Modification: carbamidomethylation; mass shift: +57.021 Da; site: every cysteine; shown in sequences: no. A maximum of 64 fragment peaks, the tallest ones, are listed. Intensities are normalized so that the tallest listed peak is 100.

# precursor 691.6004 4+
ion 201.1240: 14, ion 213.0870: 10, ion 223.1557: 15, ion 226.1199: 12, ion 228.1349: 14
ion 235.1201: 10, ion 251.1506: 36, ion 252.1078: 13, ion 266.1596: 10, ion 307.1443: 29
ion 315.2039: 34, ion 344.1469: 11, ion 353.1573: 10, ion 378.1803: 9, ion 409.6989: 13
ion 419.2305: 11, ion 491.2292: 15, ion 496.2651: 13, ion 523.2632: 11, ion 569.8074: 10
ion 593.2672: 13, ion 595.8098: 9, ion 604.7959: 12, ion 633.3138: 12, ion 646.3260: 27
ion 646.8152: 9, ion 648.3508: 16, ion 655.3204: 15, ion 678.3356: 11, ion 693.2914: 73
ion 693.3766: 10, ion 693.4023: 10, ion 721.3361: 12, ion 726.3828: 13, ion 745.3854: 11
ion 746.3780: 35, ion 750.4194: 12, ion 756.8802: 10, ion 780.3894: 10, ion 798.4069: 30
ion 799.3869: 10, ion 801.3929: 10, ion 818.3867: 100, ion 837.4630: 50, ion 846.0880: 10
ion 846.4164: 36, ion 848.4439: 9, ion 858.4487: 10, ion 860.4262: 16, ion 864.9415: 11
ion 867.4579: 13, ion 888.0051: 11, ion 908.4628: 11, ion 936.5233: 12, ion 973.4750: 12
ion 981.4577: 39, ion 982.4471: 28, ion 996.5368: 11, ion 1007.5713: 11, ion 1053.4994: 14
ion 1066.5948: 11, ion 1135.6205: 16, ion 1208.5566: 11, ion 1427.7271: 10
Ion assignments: {"y2": 307.14, "a3": 315.20, "internal DDI": 344.15, "y3": 378.18, "y7^2": 409.70, "y8^2": 491.23, "y5": 593.27, "y10^2": 604.80, "y6": 721.34, "y7": 818.39, "y21^3": 846.09, "y8": 981.46, "y10": 1208.56, "b12": 1427.73}
Match: VKDDIESLHDKFKVQYPQSQACK
Reliability: very likely, 90%
Modifications: only the fixed ones
Theoretical neutral mass: 2762.3698 Da
Precursor error: +1.0 ppm
Matched intensity: 28%
Cleavages seen: 9 of 22
Source protein: Cytoplasmic dynein 1 heavy chain 1 (DYNC1H1, Q14204)
Species: Homo sapiens
Order taken from the database: V1-K2, D3-F12, V14-Q15, S19-Q20, C22-K23

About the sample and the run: Species sampled: Homo sapiens. Recorded for this sample: material: cultured colon cancer cells; method: Q Exactive LC-MS/MS. Digestion was done with trypsin. The experiment used HCD for fragmentation.